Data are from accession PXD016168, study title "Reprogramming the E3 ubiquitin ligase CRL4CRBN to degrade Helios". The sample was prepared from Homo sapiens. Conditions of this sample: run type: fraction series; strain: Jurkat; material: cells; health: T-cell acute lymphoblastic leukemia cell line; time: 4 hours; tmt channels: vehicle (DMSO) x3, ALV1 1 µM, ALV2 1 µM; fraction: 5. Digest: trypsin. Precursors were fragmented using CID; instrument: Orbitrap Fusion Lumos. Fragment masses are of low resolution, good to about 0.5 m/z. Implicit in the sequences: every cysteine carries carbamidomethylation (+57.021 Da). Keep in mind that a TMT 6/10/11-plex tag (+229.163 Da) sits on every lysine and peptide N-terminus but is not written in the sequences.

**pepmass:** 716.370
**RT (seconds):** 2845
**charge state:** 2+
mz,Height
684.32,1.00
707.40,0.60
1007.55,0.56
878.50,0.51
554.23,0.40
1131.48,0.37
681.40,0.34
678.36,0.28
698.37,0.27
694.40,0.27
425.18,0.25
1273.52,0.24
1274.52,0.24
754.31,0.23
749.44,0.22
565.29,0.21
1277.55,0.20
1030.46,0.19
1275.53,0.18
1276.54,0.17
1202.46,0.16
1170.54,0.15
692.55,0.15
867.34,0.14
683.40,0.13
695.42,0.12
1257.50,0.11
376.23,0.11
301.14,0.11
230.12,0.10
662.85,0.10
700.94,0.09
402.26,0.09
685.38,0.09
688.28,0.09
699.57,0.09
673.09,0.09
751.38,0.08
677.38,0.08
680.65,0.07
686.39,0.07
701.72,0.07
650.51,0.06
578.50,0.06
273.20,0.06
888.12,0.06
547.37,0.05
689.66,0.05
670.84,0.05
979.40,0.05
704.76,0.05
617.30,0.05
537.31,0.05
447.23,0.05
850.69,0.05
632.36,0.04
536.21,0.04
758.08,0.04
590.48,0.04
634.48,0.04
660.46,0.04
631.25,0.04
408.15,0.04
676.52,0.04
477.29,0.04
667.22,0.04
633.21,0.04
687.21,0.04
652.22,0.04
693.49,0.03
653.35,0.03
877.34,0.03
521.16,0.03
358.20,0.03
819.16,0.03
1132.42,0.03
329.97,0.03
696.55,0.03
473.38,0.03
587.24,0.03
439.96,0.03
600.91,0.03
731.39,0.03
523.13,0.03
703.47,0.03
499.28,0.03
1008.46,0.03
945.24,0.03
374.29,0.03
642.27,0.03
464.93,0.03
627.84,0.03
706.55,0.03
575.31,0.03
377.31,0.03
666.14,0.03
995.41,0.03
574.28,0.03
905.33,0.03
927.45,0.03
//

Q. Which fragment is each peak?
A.
- y3 +YSR, 425.18
- y4 +E, 554.23
- y5 +E, 683.40
- y6 +A, 754.31
- y7 +I, 867.34
- y8 +Y, 1030.46
- y9 +T, 1131.48
- b1 +A, 301.14
- b2 +T, 402.26
- b3 +Y, 565.29
- b4 +I, 678.36
- b5 +A, 749.44
- b6 +E, 878.50
- b7 +E, 1007.55
- b8 +Y, 1170.54
- b9 +S, 1257.50
- y3-NH3, 408.15
- y4-H2O, 536.21
- b3-H2O, 547.37
- b4-H2O, 660.46
- b5-H2O, 731.39
- a1, 273.20
- a2, 374.29
- a3, 537.31
- precursor-H2O^2, 707.40
- b7 isotope, 1008.46
- y9 isotope, 1132.42

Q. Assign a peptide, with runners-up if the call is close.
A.
1) ATYIAEEYSR | confident

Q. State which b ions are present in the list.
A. b1, b2, b3, b4, b5, b6, b7, b8 and b9.

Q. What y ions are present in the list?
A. y3, y4, y5, y6, y7, y8 and y9.